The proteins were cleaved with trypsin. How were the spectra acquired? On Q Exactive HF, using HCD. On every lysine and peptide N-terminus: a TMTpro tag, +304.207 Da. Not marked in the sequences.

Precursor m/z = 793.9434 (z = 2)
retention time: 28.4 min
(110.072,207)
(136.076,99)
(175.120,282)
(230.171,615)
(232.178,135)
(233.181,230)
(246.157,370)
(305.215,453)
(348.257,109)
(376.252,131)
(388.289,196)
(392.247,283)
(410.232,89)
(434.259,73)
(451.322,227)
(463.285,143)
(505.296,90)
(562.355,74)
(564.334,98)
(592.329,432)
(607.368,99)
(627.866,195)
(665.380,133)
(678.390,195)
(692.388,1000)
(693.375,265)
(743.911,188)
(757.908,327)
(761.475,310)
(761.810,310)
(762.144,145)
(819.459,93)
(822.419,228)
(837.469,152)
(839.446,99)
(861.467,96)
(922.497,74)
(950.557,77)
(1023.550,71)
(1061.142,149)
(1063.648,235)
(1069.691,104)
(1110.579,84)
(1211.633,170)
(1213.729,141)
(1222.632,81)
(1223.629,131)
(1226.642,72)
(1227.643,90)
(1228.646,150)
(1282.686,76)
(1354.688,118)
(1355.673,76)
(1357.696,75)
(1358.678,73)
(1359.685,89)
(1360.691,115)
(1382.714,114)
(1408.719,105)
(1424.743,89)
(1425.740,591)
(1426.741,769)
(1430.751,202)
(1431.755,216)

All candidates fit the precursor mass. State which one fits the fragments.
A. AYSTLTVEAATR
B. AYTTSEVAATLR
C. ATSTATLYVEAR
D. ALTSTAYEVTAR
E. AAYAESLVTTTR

Which one? C, ATSTATLYVEAR. The matched b and y ions number 3 for A, 3 for B, 11 for C, 4 for D and 3 for E.

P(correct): 0.99
Matched peaks: y1 175.120, y2 246.157, y8 922.497, y9 1023.550, y10 1110.579, y11 1211.633, b1 376.252, b3 564.334, b4 665.380, b6 837.469, b7 950.557, b6-H2O 819.459, a1 348.257, immonium Y 136.076, whole tag 305.215